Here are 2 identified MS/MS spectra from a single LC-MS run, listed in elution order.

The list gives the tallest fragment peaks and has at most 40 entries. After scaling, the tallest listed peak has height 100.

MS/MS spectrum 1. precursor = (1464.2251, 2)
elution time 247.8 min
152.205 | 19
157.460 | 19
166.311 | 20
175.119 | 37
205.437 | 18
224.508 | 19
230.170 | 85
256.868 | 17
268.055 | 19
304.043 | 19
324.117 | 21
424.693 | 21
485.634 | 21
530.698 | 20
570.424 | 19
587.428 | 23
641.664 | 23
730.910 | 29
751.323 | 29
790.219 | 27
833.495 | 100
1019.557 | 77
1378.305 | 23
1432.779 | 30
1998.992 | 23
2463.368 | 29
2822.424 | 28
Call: (tmt)-K(tmt)MDADLSQLQTEVEEAVQEC(mmts)R with an M+1 precursor
How sure: highly likely, 90%
Cleavages seen: 6 of 20; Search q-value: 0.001; Observed mass: 2926.436 Da (M+1 peak); Order not shown by the fragments: M2-D3, A4-D5, L6-E15, A16-E19
Matched peaks:
833.495  b3
230.170  intact tag
1019.557  b5
175.119  y1
751.323  y6
587.428  b1
324.117  y2

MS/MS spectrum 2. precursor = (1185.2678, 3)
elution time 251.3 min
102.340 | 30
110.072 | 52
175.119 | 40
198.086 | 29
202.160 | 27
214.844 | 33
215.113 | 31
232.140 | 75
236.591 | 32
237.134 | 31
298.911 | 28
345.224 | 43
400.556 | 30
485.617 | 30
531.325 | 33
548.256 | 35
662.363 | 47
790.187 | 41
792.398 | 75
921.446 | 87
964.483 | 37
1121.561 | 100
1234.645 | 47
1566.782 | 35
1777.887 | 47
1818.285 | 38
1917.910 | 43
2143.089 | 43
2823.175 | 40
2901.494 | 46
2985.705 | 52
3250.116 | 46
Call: HVGDLGNVTAGSNGVADVLIEDSVISLSGDMSVIGR
How sure: highly likely, 90%
Cleavages seen: 12 of 35; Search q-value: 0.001; Observed mass: 3552.782 Da; Order not shown by the fragments: H1-V2, G3-V8, T9-A10, G11-L19, I20-V24, S26-L27, S28-D30, S32-V33
Matched peaks:
1121.561  y11
921.446  y9
792.398  b8
232.140  y2
110.072  imm. H
662.363  y6
1234.645  y12
1777.887  y17
345.224  y3
175.119  y1
964.483  b10
531.325  y5
215.113  y2-NH3
237.134  b2

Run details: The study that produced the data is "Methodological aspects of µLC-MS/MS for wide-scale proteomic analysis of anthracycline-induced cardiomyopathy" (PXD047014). The sample was prepared from Oryctolagus cuniculus. Conditions of this sample: strain: New Zealand White; material: left ventricular myocardium; tmt channels: daunorubicin-treated and saline control, 3 animals each. The protease here was trypsin. Tandem mass spectra were obtained on Q Exactive by means of HCD fragmentation.